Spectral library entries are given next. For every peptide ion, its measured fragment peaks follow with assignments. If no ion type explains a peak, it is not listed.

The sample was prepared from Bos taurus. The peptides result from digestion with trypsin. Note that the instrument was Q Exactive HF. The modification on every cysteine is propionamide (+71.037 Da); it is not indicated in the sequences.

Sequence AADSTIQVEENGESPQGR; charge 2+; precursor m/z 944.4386
(232.139,223) "y2"
(428.180,276) "b5-H2O"
(457.253,485) "y4"
(544.281,359) "y5"
(730.346,286) "y7"
(786.399,228) "b8"
(844.388,288) "y8"
(973.433,471) "y9"
(1102.473,999) "y10"
(1201.543,374) "y11"
(1329.589,882) "y12"
Match probability: 99%

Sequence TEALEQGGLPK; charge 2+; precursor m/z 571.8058
(84.045,91) "imm(E-H2O)"
(84.081,266) "imm(K-NH3)"
(86.097,999) "imm(L/I)"
(101.071,108) "imm(Q)"
(102.055,118) "imm(E)"
(129.102,284) "y1-H2O"
(130.087,114) "y1-NH3"
(147.113,197) "y1"
(203.102,259) "a2"
(228.135,70) "int(GGL)"
(231.097,463) "b2"
(244.167,241) "y2"
(302.132,259) "b3"
(599.358,68) "y6"
(728.396,180) "y7"
(841.472,106) "y8"
(912.520,211) "y9"
Match probability: 99%